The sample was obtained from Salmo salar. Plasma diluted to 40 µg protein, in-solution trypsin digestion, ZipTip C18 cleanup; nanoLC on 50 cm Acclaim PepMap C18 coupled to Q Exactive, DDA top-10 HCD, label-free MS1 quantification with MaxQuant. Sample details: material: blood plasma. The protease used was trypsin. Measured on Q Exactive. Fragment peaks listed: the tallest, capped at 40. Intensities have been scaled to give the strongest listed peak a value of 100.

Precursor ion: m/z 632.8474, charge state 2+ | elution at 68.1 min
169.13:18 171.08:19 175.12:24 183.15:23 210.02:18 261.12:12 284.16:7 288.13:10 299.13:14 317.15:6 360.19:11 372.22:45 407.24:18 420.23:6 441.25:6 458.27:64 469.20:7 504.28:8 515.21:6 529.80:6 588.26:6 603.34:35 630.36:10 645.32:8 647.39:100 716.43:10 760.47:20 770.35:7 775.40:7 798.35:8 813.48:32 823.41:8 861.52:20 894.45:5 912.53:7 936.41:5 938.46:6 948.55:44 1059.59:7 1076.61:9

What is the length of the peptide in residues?
11 residues.

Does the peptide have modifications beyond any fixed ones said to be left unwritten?
No modifications to list.

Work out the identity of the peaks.
171.08 -> b2-H2O+ | 175.12 -> y1+ | 261.12 -> internal PY | 299.13 -> b3-H2O+ | 317.15 -> b3+ | 360.19 -> internal PYV | 372.22 -> y6-NH3++ | 529.80 -> y9-H2O++ | 630.36 -> y5-NH3+ | 647.39 -> y5+ | 760.47 -> y6+ | 861.52 -> y7+ | 948.55 -> y8+ | 1059.59 -> y9-NH3+ | 1076.61 -> y9+

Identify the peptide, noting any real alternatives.
1) STQSTIPYVLR, 0.99

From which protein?
Fibrinogen gamma chain (fgg, A0A1S3RF10), residues 256 to 266.

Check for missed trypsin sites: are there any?
Zero.

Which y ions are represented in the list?
y1, y5, y6, y7, y8 and y9.

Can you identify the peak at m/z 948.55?
That's y8+ at m/z 948.55, in other words the last 8 residues (STIPYVLR), charge 1+.